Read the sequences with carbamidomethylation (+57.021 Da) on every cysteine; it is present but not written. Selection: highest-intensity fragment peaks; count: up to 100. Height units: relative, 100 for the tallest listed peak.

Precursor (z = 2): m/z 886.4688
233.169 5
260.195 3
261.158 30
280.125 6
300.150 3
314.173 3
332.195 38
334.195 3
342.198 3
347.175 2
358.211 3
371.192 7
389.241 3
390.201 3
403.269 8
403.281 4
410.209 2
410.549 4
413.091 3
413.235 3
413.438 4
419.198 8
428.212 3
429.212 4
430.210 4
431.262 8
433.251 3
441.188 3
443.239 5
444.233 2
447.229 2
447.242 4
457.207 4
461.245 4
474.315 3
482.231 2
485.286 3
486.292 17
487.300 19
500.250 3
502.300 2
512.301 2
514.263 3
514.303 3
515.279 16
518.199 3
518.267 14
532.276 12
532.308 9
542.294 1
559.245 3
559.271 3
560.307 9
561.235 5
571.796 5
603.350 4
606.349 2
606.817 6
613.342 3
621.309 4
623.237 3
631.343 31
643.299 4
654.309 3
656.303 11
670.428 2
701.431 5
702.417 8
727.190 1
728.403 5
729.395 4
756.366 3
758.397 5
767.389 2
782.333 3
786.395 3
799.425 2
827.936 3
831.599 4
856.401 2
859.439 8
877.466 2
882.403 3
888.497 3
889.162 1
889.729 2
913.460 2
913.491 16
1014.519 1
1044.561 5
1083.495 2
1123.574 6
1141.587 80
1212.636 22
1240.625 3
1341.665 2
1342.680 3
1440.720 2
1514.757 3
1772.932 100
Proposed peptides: {"LFAVEAPMPDSKPELK": "secure"}
Elemental formula: C81H130N18O24S
Calculated mass: 1770.9226 Da
Share of listed intensity explained: 49%
Bond coverage: 11 of 15
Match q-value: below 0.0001
Source protein: Adenine DNA glycosylase (CCNA_00381, A0A0H3C6P6)
Residues: 157-172
Measured neutral mass: 1770.923 Da
Fragment annotation: 260.195 is y2; 389.241 is y3; 486.292 is y4; 701.431 is y6; 913.491 is y8; 1141.587 is y10; 1212.636 is y11; 606.817 is y11++; 1341.665 is y12; 1440.720 is y13; 261.158 is b2; 332.195 is b3; 431.262 is b4; 560.307 is b5; 631.343 is b6; 728.403 is b7; 859.439 is b8; 799.425 is y7-NH3; 514.263 is y9-NH3++; 1123.574 is y10-H2O; 542.294 is b5-H2O; 613.342 is b6-H2O; 233.169 is a2; 403.269 is a4; 532.308 is a5; 603.350 is a6; 877.466 is prec-H2O++; 371.192 is internal AVEA; 428.212 is internal PDSK; 654.309 is internal PDSKPE; 656.303 is internal PMPDSK

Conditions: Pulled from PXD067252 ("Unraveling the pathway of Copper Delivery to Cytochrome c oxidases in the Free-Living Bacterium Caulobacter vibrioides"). In terms of species, the sample is from Caulobacter vibrioides NA1000. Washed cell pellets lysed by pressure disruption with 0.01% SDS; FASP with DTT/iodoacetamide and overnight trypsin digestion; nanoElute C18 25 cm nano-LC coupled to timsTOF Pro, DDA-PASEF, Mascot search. Sample conditions: strain: NA1000; material: whole cells. Protease: trypsin. The mass spectrometer used for acquisition was timsTOF Pro.